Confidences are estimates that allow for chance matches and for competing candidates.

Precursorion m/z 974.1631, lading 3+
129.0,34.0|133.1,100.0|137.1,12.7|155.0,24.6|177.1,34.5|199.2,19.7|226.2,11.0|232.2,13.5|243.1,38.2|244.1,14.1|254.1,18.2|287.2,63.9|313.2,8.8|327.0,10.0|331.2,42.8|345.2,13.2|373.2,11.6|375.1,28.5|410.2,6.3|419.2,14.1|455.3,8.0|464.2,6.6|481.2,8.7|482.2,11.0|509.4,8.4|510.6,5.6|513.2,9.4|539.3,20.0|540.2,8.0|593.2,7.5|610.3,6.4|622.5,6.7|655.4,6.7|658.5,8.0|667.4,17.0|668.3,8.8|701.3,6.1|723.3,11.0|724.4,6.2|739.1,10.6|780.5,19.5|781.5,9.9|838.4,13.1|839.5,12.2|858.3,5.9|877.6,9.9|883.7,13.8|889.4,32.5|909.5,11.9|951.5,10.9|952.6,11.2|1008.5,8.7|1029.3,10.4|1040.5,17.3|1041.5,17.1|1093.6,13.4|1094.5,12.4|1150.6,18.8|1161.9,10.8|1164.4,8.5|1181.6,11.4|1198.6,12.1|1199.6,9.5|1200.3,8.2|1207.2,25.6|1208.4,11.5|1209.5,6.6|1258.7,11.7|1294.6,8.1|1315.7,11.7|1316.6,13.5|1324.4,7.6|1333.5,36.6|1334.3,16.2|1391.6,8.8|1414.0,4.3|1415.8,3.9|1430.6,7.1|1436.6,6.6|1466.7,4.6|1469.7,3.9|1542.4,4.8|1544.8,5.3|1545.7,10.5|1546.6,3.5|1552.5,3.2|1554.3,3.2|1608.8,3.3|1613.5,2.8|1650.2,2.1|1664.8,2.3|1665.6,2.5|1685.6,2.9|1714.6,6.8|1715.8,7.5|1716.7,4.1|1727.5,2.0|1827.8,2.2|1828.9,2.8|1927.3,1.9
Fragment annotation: y2 232.2, y3 345.2, y4 482.2, y5 539.3, y6 667.4, y7 780.5, y8 909.5, y8^2 455.3, y9 1040.5, y11 1258.7, y12 1315.7, y12^2 658.5, y13 1430.6, y14 1544.8, y17 1827.8, y17^3 610.3, y25^2 1333.5, y25^3 889.4, b4^2 177.1, b5 410.2, b6 509.4, b7 622.5, b11 1093.6, y4-H2O 464.2, y5+i 540.2, y6+i 668.3, y7+i 781.5, y17+i 1828.9
Best hit: AALPGVLNELDIGLNDGSMMELQGHIGR, 99%
Mods: none
Calculated monoisotopic mass: 2919.4583 Da
Error: +3.2 ppm
Matched intensity: 28%
Bond coverage: 18 of 27
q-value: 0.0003
From protein: MGC83295 protein (nup205.S, Q642R6)
Protein's organism: Xenopus laevis
Observed mass: 2919.467 Da

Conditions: This one is from Xenopus laevis. Sample conditions: material: egg extract; extract: biotinylated H3.3 N-terminal tail peptide pull-down, streptavidin beads. Protein cleavage by trypsin. The instrument in this experiment was Orbitrap Fusion; ions were fragmented by HCD. Fragment tolerance: 0.5 m/z.